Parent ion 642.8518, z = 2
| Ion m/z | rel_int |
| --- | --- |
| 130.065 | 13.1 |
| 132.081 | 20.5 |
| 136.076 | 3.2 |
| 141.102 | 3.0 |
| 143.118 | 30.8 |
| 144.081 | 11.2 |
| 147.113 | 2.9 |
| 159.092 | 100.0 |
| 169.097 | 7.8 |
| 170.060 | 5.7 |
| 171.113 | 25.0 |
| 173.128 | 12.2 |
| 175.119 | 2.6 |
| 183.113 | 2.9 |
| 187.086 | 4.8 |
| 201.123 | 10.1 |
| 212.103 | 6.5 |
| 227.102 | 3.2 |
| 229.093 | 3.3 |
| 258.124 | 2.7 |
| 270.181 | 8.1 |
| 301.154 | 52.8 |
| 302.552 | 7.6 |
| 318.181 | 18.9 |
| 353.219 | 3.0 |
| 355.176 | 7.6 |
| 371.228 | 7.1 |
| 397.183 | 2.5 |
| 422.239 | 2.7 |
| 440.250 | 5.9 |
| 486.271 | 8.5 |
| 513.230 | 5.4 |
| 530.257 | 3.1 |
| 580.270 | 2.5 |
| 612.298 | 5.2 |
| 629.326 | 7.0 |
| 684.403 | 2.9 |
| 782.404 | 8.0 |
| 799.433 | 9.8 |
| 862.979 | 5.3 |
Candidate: AVVTSLNNPAWL [highly likely, 90%]
PTMs: none; Monoisotopic mass: 1283.6874 Da; Error: +1.3 ppm; Bonds covered: 5 of 11; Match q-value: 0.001; Source protein: aldehyde dehydrogenase (NAD(+)) (KK1_012455, A0A151TGI9); Residues: 526-537; Protein's organism: Cajanus cajan; Residues the ladder does not order: A1-V2, S5-N8, P9-A10, W11-L12
Annotation:
318.181 y2
486.271 y4
171.113 b2
270.181 b3
371.228 b4
799.433 b8
353.219 b4-H2O
440.250 b5-H2O
782.404 b8-NH3
143.118 a2
141.102 int PA-CO
169.097 int PA
173.128 int VT-CO
183.113 int VT-H2O
201.123 int VT
212.103 int NP
229.093 int NN
258.124 int AW
355.176 int PAW
397.183 int NNPA
159.092 imm W

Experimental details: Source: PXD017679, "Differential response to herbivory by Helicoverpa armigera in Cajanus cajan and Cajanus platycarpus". The analysed material came from Cajanus cajan. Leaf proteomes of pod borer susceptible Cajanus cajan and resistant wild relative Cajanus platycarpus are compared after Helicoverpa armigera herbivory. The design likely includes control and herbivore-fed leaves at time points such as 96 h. Recorded for this sample: material: leaf. The digesting enzyme was trypsin. Mass spectrometer used: Q Exactive HF.